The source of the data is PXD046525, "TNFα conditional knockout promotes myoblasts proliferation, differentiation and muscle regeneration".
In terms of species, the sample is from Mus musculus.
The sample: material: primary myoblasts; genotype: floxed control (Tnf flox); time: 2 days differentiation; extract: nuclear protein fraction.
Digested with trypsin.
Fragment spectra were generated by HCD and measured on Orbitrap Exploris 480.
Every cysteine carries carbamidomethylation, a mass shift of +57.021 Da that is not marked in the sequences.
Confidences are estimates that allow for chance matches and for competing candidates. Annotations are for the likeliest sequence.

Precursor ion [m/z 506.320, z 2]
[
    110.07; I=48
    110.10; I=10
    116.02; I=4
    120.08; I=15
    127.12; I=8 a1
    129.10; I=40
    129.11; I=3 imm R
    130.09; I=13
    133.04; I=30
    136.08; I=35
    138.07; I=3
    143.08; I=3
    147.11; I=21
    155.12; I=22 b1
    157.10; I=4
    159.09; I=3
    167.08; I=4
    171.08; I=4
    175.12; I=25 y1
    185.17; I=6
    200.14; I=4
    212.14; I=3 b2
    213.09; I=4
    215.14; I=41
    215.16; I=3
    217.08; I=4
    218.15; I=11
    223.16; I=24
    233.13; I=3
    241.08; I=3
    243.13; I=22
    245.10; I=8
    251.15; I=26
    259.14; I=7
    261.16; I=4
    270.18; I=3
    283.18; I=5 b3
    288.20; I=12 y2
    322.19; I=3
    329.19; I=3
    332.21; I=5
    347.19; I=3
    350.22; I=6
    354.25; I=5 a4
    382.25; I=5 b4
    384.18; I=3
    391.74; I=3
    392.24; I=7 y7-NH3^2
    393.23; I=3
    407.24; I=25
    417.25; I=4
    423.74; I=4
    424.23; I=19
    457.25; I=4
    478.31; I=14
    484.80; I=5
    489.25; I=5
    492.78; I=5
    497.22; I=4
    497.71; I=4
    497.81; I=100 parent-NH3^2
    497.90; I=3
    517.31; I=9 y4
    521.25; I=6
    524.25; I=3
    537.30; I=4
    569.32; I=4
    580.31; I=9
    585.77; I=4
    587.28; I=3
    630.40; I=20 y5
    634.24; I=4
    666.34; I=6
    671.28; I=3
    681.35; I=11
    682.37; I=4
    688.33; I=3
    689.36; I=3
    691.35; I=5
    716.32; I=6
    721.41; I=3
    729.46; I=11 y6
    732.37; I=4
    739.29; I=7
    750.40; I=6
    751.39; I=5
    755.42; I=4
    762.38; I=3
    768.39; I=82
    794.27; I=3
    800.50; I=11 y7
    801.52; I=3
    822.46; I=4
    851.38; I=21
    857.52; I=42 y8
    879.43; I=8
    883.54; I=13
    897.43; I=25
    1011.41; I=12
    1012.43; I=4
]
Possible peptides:
- (+26.02)-KGAVITQIR [low]
Neutral mass: 1010.625 Da